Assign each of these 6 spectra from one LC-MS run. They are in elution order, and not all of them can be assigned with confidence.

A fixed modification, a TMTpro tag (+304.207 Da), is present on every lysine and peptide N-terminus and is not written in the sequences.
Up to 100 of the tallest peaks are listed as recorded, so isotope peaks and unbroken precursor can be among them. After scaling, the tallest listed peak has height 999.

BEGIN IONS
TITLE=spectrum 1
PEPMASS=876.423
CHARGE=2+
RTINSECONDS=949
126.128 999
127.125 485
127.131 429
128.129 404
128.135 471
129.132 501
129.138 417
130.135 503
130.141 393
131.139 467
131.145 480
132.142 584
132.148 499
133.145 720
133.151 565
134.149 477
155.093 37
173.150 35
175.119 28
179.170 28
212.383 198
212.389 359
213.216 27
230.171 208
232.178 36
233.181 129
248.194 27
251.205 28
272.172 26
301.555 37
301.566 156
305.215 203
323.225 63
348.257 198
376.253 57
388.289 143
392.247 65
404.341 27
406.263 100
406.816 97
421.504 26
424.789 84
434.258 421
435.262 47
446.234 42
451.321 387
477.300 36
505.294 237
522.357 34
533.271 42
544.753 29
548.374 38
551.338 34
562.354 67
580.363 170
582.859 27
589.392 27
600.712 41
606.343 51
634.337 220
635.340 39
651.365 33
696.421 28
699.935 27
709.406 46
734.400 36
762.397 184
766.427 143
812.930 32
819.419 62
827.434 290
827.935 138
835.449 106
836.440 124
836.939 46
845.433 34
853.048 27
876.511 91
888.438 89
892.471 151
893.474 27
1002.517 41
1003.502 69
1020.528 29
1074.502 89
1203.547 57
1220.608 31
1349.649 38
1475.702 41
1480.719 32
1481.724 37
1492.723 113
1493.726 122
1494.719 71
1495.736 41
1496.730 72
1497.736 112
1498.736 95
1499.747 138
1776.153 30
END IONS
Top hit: EAEQGS(ph)GEEK
Chance of being right: 99%
Modifications: phosphorylation on S6 | Elemental formula: C57[13C]14H117N14[15N]4O30P | Stretches of unproven order: none
Fragment matches: reporter at 126.128; reporter at 127.125; reporter at 127.131; reporter at 128.129; reporter at 128.135; reporter at 129.132; reporter at 129.138; reporter at 130.135; reporter at 130.141; reporter at 131.139; reporter at 131.145; reporter at 132.142; reporter at 132.148; reporter at 133.145; reporter at 133.151; reporter at 134.149; whole tag at 305.215; a1 at 406.263; b1 at 434.258; b1 13C at 435.262; y1 at 451.321; a2 at 477.300; b2 at 505.294; y2-H2O at 562.354; y2 at 580.363; a3 at 606.343; b3 at 634.337; b3 13C at 635.340; y3 at 709.406; a4 at 734.400; b4 at 762.397; y4 at 766.427; b5 at 819.419; p-H3PO4^2 at 827.434; p-H3PO4^2 13C at 827.935; y5-H3PO4 at 835.449; b6-H3PO4 at 888.438; y6-H3PO4 at 892.471; y6-H3PO4 13C at 893.474; y7-H3PO4 at 1020.528; b8-H3PO4 at 1074.502; b9-H3PO4 at 1203.547; y9-H3PO4 at 1220.608

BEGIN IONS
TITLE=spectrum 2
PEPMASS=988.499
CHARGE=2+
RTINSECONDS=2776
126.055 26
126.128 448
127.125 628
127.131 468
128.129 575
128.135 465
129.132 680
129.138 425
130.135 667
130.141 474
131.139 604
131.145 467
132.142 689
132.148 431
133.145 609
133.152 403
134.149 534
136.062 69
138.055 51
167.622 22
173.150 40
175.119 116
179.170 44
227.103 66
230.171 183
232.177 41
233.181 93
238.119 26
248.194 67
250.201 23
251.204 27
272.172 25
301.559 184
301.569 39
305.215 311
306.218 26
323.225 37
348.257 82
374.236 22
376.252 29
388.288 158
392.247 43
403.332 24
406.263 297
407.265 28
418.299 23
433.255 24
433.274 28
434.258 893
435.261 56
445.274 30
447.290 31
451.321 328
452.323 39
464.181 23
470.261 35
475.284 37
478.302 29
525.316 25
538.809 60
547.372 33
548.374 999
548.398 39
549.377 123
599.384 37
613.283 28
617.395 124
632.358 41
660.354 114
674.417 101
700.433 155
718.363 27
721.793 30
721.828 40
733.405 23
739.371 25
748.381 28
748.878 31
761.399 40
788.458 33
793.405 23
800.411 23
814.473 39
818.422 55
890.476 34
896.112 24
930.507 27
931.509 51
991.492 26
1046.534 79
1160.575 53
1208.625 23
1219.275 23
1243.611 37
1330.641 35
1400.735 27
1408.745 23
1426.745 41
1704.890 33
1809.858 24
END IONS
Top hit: EPETGLDNTS(ph)PK
Chance of being right: 98%
Modifications: phosphorylation on S10 | Elemental formula: C69[13C]14H137N16[15N]4O32P | Stretches of unproven order: P2-E3, T9-S10
Fragment matches: reporter at 126.128; reporter at 127.125; reporter at 127.131; reporter at 128.129; reporter at 128.135; reporter at 129.132; reporter at 129.138; reporter at 130.135; reporter at 130.141; reporter at 131.139; reporter at 131.145; reporter at 132.142; reporter at 132.148; reporter at 133.145; reporter at 133.152; reporter at 134.149; internal-PE at 227.103; whole tag at 305.215; whole tag 13C at 306.218; a1 at 406.263; a1 13C at 407.265; b1 at 434.258; b1 13C at 435.261; y1 at 451.321; y1 13C at 452.323; y2 at 548.374; y2 13C at 549.377; internal-PETGLD at 613.283; y3-H3PO4 at 617.395; a3 at 632.358; b3 at 660.354; a4 at 733.405; b4 at 761.399; b5-H2O at 800.411; b5 at 818.422; b6 at 931.509; b7 at 1046.534; b8 at 1160.575; b9-H2O at 1243.611; b10-H3PO4 at 1330.641

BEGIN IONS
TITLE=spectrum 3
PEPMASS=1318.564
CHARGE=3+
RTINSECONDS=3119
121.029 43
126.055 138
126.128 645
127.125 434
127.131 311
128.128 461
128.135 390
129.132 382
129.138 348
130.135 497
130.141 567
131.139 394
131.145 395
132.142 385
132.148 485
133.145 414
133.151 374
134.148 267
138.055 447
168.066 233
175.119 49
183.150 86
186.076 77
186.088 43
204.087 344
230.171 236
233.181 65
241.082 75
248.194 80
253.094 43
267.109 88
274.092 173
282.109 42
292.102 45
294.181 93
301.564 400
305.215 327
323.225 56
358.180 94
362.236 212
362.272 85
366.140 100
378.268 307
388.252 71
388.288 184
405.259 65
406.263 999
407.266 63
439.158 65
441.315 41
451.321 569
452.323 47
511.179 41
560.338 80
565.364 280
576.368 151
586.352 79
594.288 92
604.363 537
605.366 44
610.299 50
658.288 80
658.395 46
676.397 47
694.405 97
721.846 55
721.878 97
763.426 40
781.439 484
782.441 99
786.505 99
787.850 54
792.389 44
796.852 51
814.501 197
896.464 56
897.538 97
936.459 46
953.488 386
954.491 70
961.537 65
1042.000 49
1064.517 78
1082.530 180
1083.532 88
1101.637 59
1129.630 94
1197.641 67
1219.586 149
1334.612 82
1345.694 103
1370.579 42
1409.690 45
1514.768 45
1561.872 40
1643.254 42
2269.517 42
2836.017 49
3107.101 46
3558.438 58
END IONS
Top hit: TPTPLM(ox)ANDS(ph)TETSEAGEEEEDHEGDSENK
Chance of being right: 45%
Runners-up: TPTPLM(ox)ANDST(ph)ETSEAGEEEEDHEGDSENK - 15%; TPTPLM(ox)ANDSTETS(ph)EAGEEEEDHEGDSENK - 15%; TPTPLM(ox)ANDSTET(ph)SEAGEEEEDHEGDSENK - 10%
Too few site-determining ions to place the modification firmly.
Fragment matches for the leading candidate: reporter at 126.128; reporter at 127.125; reporter at 127.131; reporter at 128.128; reporter at 128.135; reporter at 129.132; reporter at 129.138; reporter at 130.135; reporter at 130.141; reporter at 131.139; reporter at 131.145; reporter at 132.142; reporter at 132.148; reporter at 133.145; reporter at 133.151; reporter at 134.148; internal-AN at 186.088; internal-DH at 253.094; internal-HE at 267.109; whole tag at 305.215; internal-PLM(ox) at 358.180; a1 at 378.268; b1 at 406.263; b1 13C at 407.266; internal-DHEG at 439.158; y1 at 451.321; y1 13C at 452.323; internal-EEDH at 511.179; y2 at 565.364; a3 at 576.368; b3-H2O at 586.352; b3 at 604.363; b3 13C at 605.366; y8^2 at 610.299; internal-PLM(ox)AND at 658.288; y3-H2O at 676.397; y3 at 694.405; y4-H2O at 763.426; y4 at 781.439; y4 13C at 782.441; a5 at 786.505; y11-H2O^2 at 787.850; y11^2 at 796.852; b5 at 814.501; y5 at 896.464; b6-CH4SO at 897.538; y6-NH3 at 936.459; y6 at 953.488; y6 13C at 954.491; b6 at 961.537; y7-H2O at 1064.517; y7 at 1082.530; y7 13C at 1083.532; b9-CH4SO at 1197.641; y8 at 1219.586; y9 at 1334.612

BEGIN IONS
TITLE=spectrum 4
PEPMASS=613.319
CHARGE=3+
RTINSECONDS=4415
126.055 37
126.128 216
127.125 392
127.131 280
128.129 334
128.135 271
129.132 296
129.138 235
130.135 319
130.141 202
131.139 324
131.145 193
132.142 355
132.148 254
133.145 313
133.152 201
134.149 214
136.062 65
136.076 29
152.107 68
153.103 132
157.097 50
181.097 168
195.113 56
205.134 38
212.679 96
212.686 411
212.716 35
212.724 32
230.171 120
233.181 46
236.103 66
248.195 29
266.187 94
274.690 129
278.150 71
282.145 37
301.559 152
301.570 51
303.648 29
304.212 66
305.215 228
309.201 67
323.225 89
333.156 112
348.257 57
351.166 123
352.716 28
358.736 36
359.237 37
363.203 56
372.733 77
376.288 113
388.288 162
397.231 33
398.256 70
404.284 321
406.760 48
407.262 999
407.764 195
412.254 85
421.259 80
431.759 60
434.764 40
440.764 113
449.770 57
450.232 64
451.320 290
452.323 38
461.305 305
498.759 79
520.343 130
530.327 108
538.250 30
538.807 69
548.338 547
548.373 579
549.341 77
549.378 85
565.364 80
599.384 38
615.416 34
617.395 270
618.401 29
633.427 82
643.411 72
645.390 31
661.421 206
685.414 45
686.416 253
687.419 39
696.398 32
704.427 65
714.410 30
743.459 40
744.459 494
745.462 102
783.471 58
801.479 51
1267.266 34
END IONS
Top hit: VGSLT(ph)PPSS(ph)PK
Chance of being right: 99%
Modifications: phosphorylation on T5 and phosphorylation on S9 | Elemental formula: C63[13C]14H132N14[15N]4O28P2 | Stretches of unproven order: P7-S9
Fragment matches: reporter at 126.128; reporter at 127.125; reporter at 127.131; reporter at 128.129; reporter at 128.135; reporter at 129.132; reporter at 129.138; reporter at 130.135; reporter at 130.141; reporter at 131.139; reporter at 131.145; reporter at 132.142; reporter at 132.148; reporter at 133.145; reporter at 133.152; reporter at 134.149; internal-PP at 195.113; y2^2 at 274.690; internal-PPS at 282.145; whole tag at 305.215; y3-H3PO4^2 at 309.201; y4-H3PO4^2 at 352.716; a1 at 376.288; b1 at 404.284; y6-H3PO4^2 at 449.770; y5^2 at 450.232; y1 at 451.320; y1 13C at 452.323; b2 at 461.305; y6^2 at 498.759; a3 at 520.343; b3-H2O at 530.327; b3 at 548.338; y2 at 548.373; b3 13C at 549.341; y2 13C at 549.378; y3-H3PO4 at 617.395; y3-H3PO4 13C at 618.401; a4 at 633.427; b4-H2O at 643.411; b4 at 661.421; y4-H3PO4 at 704.427; b5-H3PO4 at 744.459; b5-H3PO4 13C at 745.462; y5-H3PO4 at 801.479

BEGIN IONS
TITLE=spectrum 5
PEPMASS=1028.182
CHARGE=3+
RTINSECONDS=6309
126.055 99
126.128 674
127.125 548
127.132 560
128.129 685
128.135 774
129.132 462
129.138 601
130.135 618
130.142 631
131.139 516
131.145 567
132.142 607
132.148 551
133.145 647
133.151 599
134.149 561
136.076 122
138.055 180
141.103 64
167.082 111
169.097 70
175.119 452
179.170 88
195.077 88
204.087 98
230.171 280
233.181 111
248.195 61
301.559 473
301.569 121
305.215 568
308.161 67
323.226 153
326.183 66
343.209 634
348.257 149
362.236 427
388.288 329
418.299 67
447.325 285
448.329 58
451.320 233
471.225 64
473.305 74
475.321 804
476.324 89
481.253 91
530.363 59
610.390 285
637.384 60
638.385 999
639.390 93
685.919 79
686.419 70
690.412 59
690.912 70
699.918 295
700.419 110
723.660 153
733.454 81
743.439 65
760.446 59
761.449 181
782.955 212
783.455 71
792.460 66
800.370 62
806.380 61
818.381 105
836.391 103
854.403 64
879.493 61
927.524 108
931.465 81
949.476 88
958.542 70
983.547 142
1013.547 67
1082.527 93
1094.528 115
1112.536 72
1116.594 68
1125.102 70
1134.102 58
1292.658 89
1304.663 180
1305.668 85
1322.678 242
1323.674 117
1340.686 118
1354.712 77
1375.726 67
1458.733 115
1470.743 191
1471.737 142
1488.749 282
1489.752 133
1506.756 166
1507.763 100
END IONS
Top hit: GLYPGSS(ph)KPSPIYISSYSS(ph)PAR
Chance of being right: 25%
Runners-up: GLYPGSS(ph)KPSPIYIS(ph)SYSSPAR - 15%; GLYPGSSKPS(ph)PIYISSYSS(ph)PAR - 10%; GLYPGSS(ph)KPSPIYISS(ph)YSSPAR - 10%
Too few site-determining ions to place the modification firmly.
Fragment matches for the leading candidate: reporter at 126.128; reporter at 127.125; reporter at 127.132; reporter at 128.129; reporter at 128.135; reporter at 129.132; reporter at 129.138; reporter at 130.135; reporter at 130.142; reporter at 131.139; reporter at 131.145; reporter at 132.142; reporter at 132.148; reporter at 133.145; reporter at 133.151; reporter at 134.149; imm Y at 136.076; y1 at 175.119; whole tag at 305.215; y3-NH3 at 326.183; y3 at 343.209; b1 at 362.236; a2 at 447.325; a2 13C at 448.329; b2 at 475.321; b2 13C at 476.324; a3 at 610.390; b3 at 638.385; b3 13C at 639.390; b8-H3PO4^2 at 690.912; b10-H3PO4^2 at 782.955; b10-H3PO4^2 13C at 783.455; b5 at 792.460; y8-H3PO4 at 836.391; b6 at 879.493; y9-H3PO4 at 949.476; y10-H3PO4 at 1112.536; y12-H3PO4 at 1322.678; y12-H3PO4 13C at 1323.674; y14-H3PO4 at 1506.756; y14-H3PO4 13C at 1507.763

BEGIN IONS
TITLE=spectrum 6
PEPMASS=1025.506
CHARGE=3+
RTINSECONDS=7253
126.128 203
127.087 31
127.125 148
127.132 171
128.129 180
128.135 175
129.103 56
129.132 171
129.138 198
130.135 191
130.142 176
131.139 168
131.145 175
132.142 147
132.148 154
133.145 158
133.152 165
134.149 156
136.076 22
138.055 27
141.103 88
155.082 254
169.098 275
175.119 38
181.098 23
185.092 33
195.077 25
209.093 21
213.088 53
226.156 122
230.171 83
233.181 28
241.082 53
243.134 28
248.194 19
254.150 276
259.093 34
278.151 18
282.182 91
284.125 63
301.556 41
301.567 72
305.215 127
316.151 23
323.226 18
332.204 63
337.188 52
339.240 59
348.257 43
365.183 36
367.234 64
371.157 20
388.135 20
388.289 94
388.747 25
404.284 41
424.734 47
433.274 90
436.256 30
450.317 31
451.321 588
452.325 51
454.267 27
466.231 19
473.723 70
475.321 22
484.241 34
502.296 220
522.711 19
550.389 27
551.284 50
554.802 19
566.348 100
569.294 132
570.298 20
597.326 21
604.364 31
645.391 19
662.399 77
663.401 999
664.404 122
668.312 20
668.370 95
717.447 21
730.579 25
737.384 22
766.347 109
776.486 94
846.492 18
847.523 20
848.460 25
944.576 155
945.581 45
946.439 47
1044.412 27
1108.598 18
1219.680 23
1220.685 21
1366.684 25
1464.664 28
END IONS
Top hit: QS(ph)PS(ph)PTLEEEPGVLSDPALPDK
Chance of being right: 98%
Modifications: phosphorylation on S2 and phosphorylation on S4 | Elemental formula: C116[13C]14H212N26[15N]4O50P2 | Stretches of unproven order: S2-D16
Fragment matches: reporter at 126.128; internal-PG-CO at 127.087; reporter at 127.125; reporter at 127.132; reporter at 128.129; reporter at 128.135; reporter at 129.132; reporter at 129.138; reporter at 130.135; reporter at 130.142; reporter at 131.139; reporter at 131.145; reporter at 132.142; reporter at 132.148; reporter at 133.145; reporter at 133.152; reporter at 134.149; internal-PA-CO at 141.103; internal-PG at 155.082; internal-PA at 169.098; internal-DP-CO at 185.092; internal-DP at 213.088; internal-EE-H2O at 241.082; internal-LE at 243.134; internal-PGV at 254.150; internal-EE at 259.093; internal-PAL at 282.182; internal-EPG at 284.125; whole tag at 305.215; internal-LSD at 316.151; y3^2 at 332.204; internal-PGVL at 367.234; internal-SDPA at 371.157; internal-EEE at 388.135; y4^2 at 388.747; b1 at 433.274; y1 at 451.321; y1 13C at 452.325; internal-PGVLS at 454.267; b2-H3PO4 at 502.296; y2 at 566.348; internal-PGVLSD at 569.294; internal-PGVLSD 13C at 570.298; y3-H2O at 645.391; y3 at 663.401; y3 13C at 664.404; b4-H3PO4 at 766.347; y4 at 776.486; y5 at 847.523; y6 at 944.576; y6 13C at 945.581; b6-H2O at 1044.412; b10-H3PO4 at 1464.664

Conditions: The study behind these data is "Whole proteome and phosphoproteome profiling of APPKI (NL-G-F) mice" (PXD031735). The sample is from Mus musculus. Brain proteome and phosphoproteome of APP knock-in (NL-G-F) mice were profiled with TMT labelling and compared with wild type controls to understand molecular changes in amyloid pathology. Recorded for this sample: material: brain. The peptides result from digestion with trypsin. Spectra from Q Exactive HF, fragmentation method HCD.